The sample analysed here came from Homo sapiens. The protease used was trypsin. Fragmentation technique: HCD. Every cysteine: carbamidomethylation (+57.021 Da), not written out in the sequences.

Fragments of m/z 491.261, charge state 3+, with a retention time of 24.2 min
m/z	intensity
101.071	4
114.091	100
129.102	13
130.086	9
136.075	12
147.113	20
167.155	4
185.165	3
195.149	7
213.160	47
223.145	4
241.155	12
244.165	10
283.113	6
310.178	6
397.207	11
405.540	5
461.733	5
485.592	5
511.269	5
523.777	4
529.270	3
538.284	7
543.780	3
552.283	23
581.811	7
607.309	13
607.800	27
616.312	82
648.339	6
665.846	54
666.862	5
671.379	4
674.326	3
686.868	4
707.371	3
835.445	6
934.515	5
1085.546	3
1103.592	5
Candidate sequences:
* (ac)-VVQGHRQLDSYK: 99%
Taxon: Homo sapiens | Neutral mass: 1470.761 Da | Order not fixed by the main ion series: H5-D9
Peak assignments: 101.071 is immonium Q, 114.091 is a1, 129.102 is y1-H2O, 130.086 is y1-NH3, 136.075 is immonium Y, 147.113 is y1, 213.160 is a2, 223.145 is b2-H2O, 241.155 is b2, 310.178 is y2, 397.207 is y3, 523.777 is y8++, 538.284 is b9++, 552.283 is y9++, 607.309 is y5-H2O, 607.800 is y10-NH3++, 616.312 is y10++, 665.846 is y11++, 1085.546 is y9-H2O